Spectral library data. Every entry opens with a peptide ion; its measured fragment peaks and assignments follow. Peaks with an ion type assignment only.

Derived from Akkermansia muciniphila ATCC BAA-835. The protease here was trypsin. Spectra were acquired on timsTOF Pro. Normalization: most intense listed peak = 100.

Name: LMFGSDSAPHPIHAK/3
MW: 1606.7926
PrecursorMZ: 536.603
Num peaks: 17
217.139 6 a2
245.132 4 b2
260.089 7 internal GSD
355.207 19 y3
400.231 6 y7(2+)
407.157 8 internal FGSD
565.343 48 y5
571.290 5 y11-H2O(2+)
582.311 4 internal PHPIH
653.352 4 internal PHPIHA
799.455 41 y7
870.490 6 y8
957.524 15 y9
1159.582 28 y11
1216.602 56 y12
1345.661 15 y13-H2O
1363.673 100 y13
Confidence in the match: secure

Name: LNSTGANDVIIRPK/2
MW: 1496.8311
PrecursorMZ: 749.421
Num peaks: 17
228.132 1 b2
244.165 1 y2
315.164 2 b3
398.199 1 b4-H2O
400.264 4 y3
513.348 6 y4
626.433 7 y5
725.497 6 y6
840.525 2 y7
954.569 4 y8
1025.611 2 y9
1082.628 6 y10
1183.675 4 y11
1252.686 1 y12-H2O
1270.716 1 y12
1384.751 8 y13
1497.833 100 p
Confidence in the match: secure